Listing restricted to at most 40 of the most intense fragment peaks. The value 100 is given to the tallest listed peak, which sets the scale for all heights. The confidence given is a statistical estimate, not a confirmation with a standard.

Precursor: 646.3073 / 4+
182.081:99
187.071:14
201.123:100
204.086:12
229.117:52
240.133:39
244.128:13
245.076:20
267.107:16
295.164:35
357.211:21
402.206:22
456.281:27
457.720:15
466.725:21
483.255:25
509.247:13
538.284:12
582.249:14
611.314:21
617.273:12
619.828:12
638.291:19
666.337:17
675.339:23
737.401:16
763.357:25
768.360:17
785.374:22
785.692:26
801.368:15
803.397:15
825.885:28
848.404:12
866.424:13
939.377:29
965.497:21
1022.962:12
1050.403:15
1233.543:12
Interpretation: VEKVKHEDQQQGEDEHQDKIY
Estimated confidence: 0.99
Mods: none
Elemental formula: C109H168N32O41
Theoretical neutral mass: 2581.2045 Da
Organism: Homo sapiens
Ion assignments: 182.081 (y1) | 187.071 (int GE) | 201.123 (a2) | 229.117 (b2) | 244.128 (int DK) | 245.076 (int ED) | 267.107 (int HE) | 295.164 (y2) | 357.211 (b3) | 402.206 (y6²⁺) | 456.281 (b4) | 457.720 (y7-H2O²⁺) | 466.725 (y7²⁺) | 483.255 (b8²⁺) | 509.247 (int HQDK) | 538.284 (y4) | 611.314 (b10²⁺) | 617.273 (y10²⁺) | 666.337 (y5) | 675.339 (b11²⁺) | 763.357 (b19³⁺) | 785.374 (y19³⁺) | 803.397 (y6) | 825.885 (b14²⁺) | 965.497 (b8) | 1022.962 (b17²⁺) | 1233.543 (y10)

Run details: The sample comes from Homo sapiens. Sample conditions: material: breast milk. Tandem mass spectra were obtained by HCD.